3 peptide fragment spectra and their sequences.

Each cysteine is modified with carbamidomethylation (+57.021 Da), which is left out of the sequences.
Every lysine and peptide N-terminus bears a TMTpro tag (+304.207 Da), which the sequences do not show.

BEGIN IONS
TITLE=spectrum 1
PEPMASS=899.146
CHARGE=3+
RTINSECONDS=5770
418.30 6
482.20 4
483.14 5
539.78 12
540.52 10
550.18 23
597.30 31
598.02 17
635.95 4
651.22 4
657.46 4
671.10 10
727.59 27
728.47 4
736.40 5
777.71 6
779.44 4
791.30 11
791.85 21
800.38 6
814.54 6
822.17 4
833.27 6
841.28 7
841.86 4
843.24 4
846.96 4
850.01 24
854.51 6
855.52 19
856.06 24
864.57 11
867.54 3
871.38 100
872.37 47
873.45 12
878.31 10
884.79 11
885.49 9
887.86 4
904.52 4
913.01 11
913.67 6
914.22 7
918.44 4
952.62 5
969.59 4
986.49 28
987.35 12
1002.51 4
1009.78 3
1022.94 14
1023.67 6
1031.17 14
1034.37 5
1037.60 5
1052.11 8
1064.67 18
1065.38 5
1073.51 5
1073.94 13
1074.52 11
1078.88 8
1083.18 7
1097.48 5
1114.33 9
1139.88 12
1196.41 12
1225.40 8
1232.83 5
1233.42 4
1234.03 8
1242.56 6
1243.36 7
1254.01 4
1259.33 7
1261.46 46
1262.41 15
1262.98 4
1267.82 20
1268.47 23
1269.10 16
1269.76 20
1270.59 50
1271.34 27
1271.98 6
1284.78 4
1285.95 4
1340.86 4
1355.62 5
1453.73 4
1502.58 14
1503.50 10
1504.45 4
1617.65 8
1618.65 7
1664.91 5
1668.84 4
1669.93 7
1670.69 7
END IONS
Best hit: LIKDDFLQQN[Deamidated]GYTPYDR
Certainty: confident, 99%
Peak labels: 550.18 [y4]; 651.22 [y5]; 871.38 [y7]; 986.49 [y8]; 1114.33 [y9]; 1242.56 [y10]; 1355.62 [y11]; 1502.58 [y12]; 1617.65 [y13]; 1083.18 [y15 2+]; 1139.88 [y16 2+]; 418.30 [b1]; 1078.88 [b4]; 539.78 [b4 2+]; 597.30 [b5 2+]; 1340.86 [b6]; 671.10 [b6 2+]; 1453.73 [b7]; 727.59 [b7 2+]; 791.85 [b8 2+]; 855.52 [b9 2+]; 913.01 [b10 2+]; 1022.94 [b12 2+]; 1073.51 [b13 2+]; 1261.46 [b16 2+]; 1064.67 [b13-H2O 2+]; 872.37 [y7 M+1]; 987.35 [y8 M+1]; 1503.50 [y12 M+1]; 1618.65 [y13 M+1]

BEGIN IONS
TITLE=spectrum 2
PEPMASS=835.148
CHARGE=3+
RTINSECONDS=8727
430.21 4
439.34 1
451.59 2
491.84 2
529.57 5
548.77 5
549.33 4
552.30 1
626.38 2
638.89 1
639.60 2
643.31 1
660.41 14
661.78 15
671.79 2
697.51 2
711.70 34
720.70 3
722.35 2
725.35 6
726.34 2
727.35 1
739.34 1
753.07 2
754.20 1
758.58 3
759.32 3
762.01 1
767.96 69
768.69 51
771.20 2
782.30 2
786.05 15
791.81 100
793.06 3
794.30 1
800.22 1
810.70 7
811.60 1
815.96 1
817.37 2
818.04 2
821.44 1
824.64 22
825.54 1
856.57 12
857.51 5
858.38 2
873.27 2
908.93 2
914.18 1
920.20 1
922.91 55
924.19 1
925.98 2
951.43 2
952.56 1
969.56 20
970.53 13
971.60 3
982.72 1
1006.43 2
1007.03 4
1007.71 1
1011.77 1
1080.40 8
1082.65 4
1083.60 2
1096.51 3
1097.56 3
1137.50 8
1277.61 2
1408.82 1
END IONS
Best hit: HIADLAGNPEVILPVPAFNVI
Certainty: confident, 99%
Peak labels: 660.41 [y6]; 856.57 [y8]; 969.56 [y9]; 1082.65 [y10]; 1096.51 [b8]; 548.77 [b8 2+]; 661.78 [b10 2+]; 711.70 [b11 2+]; 767.96 [b12 2+]; 824.64 [b13 2+]; 922.91 [b15 2+]; 1080.40 [b18 2+]; 1137.50 [b19 2+]; 857.51 [y8 M+1]; 970.53 [y9 M+1]; 1083.60 [y10 M+1]

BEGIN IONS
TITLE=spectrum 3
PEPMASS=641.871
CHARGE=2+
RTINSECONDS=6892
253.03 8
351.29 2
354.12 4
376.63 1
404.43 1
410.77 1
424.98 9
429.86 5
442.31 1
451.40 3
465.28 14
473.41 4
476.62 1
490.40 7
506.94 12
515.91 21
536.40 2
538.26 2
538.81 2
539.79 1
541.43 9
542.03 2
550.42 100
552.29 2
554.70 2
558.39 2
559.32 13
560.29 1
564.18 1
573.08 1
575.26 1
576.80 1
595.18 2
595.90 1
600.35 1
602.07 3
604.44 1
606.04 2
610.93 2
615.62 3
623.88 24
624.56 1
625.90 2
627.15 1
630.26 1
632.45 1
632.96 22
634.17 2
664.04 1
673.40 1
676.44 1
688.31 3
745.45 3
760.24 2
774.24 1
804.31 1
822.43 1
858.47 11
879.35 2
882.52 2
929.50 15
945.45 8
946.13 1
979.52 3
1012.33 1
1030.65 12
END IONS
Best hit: VGNLGLATSF
Certainty: confident, 99%
Peak labels: 253.03 [y2]; 354.12 [y3]; 424.98 [y4]; 538.26 [y5]; 688.31 [b4]; 745.45 [b5]; 858.47 [b6]; 929.50 [b7]; 1030.65 [b8]; 632.96 [prec-H2O 2+]

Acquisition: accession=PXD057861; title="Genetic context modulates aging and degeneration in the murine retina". Sampled organism(s): Mus musculus. Experimental condition: material: retina; mixed conditions: nine mouse strains at 4, 12 and 18 months, both sexes, plus pooled carrier channel. Enzyme used for proteolysis: trypsin. MS/MS on Orbitrap Eclipse, fragmentation by CID. Low-resolution MS/MS; allow 0.5 m/z on fragment masses.